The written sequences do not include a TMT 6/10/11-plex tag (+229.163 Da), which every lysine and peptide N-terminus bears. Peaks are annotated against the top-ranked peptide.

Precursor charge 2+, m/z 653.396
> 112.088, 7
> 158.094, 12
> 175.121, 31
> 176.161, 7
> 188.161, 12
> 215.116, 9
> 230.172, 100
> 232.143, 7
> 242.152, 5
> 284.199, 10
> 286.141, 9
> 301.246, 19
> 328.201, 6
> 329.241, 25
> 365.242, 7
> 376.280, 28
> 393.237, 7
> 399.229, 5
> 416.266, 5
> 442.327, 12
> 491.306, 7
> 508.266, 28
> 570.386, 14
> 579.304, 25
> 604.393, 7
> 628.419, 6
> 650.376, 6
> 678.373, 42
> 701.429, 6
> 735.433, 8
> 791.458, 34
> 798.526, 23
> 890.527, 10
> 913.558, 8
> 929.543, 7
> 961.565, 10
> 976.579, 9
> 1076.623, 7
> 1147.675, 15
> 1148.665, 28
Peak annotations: {"112.088": "imm(R-NH3)", "158.094": "y(1)-NH3", "175.121": "y(1)", "215.116": "y(2)-NH3", "230.172": "tag ion", "232.143": "y(2)", "242.152": "internal AIG", "284.199": "internal AVL", "286.141": "internal DAV", "328.201": "y(3)-NH3", "365.242": "a(1)", "393.237": "b(1)", "399.229": "internal DAVL", "416.266": "y(4)", "508.266": "b(2)", "579.304": "b(3)", "628.419": "y(6)", "650.376": "a(4)", "678.373": "b(4)", "791.458": "b(5)", "798.526": "y(8)", "890.527": "b(6)", "913.558": "y(9)", "961.565": "b(7)"}
Best match: YDAVLVAIGR
Estimated probability: 0.99
Mods: only the fixed ones | Molecular formula: C57[13C]4H101N14[15N]O16 | Share of listed intensity explained: 66% | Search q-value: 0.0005 | Measured neutral mass: 1304.777 Da | Order not shown by the fragments: none

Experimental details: A single TMT-labelled proteomics run of an Erwinia sample, apparently testing acquisition settings (Top10 HCD, isolation width 2, stepped collision energy 45, 60 min gradient). The digestion used trypsin. Acquired with HCD fragmentation.